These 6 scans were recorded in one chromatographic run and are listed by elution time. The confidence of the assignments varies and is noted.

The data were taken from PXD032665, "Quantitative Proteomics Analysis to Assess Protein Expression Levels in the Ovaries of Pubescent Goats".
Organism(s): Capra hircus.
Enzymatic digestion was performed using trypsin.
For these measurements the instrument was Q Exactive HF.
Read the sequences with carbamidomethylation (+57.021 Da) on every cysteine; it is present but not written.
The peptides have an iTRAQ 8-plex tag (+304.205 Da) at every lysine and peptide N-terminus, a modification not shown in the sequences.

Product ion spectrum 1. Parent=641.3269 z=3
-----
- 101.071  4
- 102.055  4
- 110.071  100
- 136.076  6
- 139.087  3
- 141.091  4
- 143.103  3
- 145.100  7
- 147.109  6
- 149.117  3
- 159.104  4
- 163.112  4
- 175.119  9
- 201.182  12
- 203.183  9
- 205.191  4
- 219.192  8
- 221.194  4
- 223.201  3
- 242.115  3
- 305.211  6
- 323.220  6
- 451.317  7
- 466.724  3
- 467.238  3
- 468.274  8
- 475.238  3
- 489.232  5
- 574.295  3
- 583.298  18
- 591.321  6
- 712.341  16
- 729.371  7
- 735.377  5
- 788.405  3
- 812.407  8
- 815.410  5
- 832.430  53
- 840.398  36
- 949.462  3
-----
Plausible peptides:
  YN[Deamidated]EQHIPGSPFTAR - 0.99
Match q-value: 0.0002
Fragment assignments:
101.071 → immonium Q
102.055 → immonium E
110.071 → immonium H
136.076 → immonium Y
175.119 → y1
242.115 → int PGS
305.211 → cleaved tag
468.274 → b1
489.232 → b5^2+
574.295 → y5-NH3
583.298 → b2
591.321 → y5
712.341 → b3
735.377 → y7
812.407 → a4
815.410 → y8-NH3
832.430 → y8
840.398 → b4

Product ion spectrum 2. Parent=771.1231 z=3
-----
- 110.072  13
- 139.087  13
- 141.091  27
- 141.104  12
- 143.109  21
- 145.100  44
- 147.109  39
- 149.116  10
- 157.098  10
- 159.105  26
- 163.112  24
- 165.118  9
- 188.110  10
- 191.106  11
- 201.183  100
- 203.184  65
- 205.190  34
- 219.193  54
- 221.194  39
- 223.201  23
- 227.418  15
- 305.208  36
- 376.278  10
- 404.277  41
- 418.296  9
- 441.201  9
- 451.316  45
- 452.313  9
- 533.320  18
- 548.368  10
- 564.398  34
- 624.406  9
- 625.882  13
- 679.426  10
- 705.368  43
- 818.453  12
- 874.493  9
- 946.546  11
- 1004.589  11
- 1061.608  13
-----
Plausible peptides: no peptide assigned

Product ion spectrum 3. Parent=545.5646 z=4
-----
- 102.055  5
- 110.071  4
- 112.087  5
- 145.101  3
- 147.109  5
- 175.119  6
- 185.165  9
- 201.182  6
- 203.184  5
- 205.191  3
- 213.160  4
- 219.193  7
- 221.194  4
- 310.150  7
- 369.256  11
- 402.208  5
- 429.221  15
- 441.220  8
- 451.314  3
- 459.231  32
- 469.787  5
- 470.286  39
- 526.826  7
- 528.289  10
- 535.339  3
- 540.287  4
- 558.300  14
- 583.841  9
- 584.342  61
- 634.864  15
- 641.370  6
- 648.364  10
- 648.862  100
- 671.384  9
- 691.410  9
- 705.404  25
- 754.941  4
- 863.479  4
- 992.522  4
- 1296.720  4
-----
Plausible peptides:
  KSDIDEIVLVGGST[Dehydrated]R - 0.50
  KSDIDEIVLVGGS[Dehydrated]TR - 0.35
Fragment assignments for the first candidate:
102.055 → immonium E
112.087 → immonium R-NH3
175.119 → y1
185.165 → int IV-CO
213.160 → int IV
369.256 → b1^2+
402.208 → y4
441.220 → y5-H2O
459.231 → y5
470.286 → b3^2+
526.826 → b4^2+
540.287 → y6-H2O
558.300 → y6
584.342 → b5^2+
648.862 → b6^2+
671.384 → y7
705.404 → b7^2+
754.941 → b8^2+
1296.720 → b6

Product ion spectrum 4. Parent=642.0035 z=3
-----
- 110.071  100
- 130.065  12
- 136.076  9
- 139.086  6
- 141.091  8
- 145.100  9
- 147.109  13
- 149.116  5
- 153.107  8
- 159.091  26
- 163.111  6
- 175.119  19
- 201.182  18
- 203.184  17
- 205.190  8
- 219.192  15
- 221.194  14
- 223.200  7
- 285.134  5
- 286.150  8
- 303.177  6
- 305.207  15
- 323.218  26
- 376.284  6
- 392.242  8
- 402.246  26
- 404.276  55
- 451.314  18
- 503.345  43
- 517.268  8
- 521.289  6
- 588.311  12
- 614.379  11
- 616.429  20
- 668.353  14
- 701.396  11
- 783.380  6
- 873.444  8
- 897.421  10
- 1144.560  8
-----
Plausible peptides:
  SFEN[Deamidated]NWNIYK - 0.85
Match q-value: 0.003
Fragment assignments:
136.076 → immonium Y
159.091 → immonium W
392.242 → b1
451.314 → y1
614.379 → y2
668.353 → b3
783.380 → b4
897.421 → b5

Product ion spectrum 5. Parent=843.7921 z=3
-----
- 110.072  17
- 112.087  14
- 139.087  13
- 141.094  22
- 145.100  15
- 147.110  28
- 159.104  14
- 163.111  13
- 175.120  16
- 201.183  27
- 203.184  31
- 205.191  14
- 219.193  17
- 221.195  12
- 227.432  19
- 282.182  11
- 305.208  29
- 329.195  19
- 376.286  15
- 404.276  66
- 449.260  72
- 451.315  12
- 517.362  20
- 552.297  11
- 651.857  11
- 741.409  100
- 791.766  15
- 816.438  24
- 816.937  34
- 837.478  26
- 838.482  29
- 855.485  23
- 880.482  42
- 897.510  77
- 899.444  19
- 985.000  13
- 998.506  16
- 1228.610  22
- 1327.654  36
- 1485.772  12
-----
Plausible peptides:
  VLMATNRPDTLDPALMRPGR with an M+1 precursor - 0.90
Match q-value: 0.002
Fragment assignments:
112.087 → immonium R-NH3
175.120 → y1
282.182 → int PAL
329.195 → y3
376.286 → a1
404.276 → b1
449.260 → y8^2+
517.362 → b2
651.857 → b9^2+
816.438 → b12^2+
816.937 → b12^2+ 13C
880.482 → y8-NH3
897.510 → y8

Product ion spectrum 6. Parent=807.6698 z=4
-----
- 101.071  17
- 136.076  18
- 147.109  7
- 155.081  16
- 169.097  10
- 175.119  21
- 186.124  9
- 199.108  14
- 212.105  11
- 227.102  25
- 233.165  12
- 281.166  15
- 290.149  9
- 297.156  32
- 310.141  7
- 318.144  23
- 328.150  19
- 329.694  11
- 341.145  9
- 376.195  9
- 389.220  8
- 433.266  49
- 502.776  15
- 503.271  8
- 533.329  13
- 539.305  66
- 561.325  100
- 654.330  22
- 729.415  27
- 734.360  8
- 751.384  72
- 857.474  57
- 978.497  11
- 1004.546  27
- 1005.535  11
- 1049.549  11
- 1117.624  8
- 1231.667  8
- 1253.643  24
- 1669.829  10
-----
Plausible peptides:
  QQPAQFINPETPGYVGFANLPN[Deamidated]QVHR - 0.98
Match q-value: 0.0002
Fragment assignments:
101.071 → immonium Q
136.076 → immonium Y
155.081 → int PG
169.097 → int PA
175.119 → y1
199.108 → int TP
227.102 → int PE
297.156 → int QPA
310.141 → int PET-H2O
318.144 → int PGY
328.150 → int PET
341.145 → int NPE
376.195 → y6^2+
389.220 → int QFI
433.266 → b1
533.329 → a2
539.305 → y4
561.325 → b2
654.330 → y5
729.415 → b4
734.360 → y6-NH3
751.384 → y6
857.474 → b5
978.497 → y8
1004.546 → b6
1049.549 → y9
1117.624 → b7
1231.667 → b8
1253.643 → y11
1669.829 → y15